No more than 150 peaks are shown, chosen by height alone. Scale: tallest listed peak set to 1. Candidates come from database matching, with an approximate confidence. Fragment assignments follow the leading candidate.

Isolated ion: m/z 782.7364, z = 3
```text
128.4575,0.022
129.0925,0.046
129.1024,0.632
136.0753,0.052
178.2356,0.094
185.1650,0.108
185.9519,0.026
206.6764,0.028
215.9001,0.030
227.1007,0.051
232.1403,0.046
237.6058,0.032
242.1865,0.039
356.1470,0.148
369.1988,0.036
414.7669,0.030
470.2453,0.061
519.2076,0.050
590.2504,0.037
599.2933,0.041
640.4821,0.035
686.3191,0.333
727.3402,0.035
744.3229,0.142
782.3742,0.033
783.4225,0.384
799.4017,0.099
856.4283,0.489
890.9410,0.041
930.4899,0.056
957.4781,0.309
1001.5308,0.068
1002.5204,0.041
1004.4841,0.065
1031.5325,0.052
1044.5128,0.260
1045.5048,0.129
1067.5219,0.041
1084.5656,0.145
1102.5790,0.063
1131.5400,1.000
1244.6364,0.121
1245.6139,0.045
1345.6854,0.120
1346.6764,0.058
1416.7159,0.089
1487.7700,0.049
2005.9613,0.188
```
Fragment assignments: 232.1403: y2 | 369.1988: y3 | 470.2453: y4 | 599.2933: y5 | 686.3191: y6 | 799.4017: y7 | 856.4283: y8 | 957.4781: y9 | 1044.5128: y10 | 1131.5400: y11 | 1244.6364: y12 | 1345.6854: y13 | 1416.7159: y14 | 1487.7700: y15 | 2005.9613: y19 | 1067.5219: y20^2 | 930.4899: b8 | 1001.5308: b9 | 1102.5790: b10 | 1084.5656: b10-H2O | 185.1650: a2 | 227.1007: internal-PE | 242.1865: internal-LK | 356.1470: internal-PEE | 519.2076: internal-PEEY | 590.2504: internal-PEEYA | 136.0753: imm. Y
First choice: VLKPEEYAATISSTGLSETHGR
Confidence: very strong
Monoisotopic mass: 2345.1863 Da
Mass error: +0.5 ppm
Matched intensity: 67%
Precursor neutral mass: 2345.187 Da

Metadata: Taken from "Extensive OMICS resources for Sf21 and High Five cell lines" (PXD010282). The study covers Spodoptera frugiperda and Trichoplusia ni. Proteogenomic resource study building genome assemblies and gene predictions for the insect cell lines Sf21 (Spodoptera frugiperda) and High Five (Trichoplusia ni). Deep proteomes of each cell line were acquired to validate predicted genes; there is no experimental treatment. Sample conditions: strain: High Five; material: cells; extract: tryptic peptides, high pH reversed-phase prefractionated; method: MaxQuant Andromeda peak list, HCD FTMS. Cleavage enzyme: trypsin. The peak lists were processed by MaxQuant, which moves fragments of known charge to their 1+ m/z.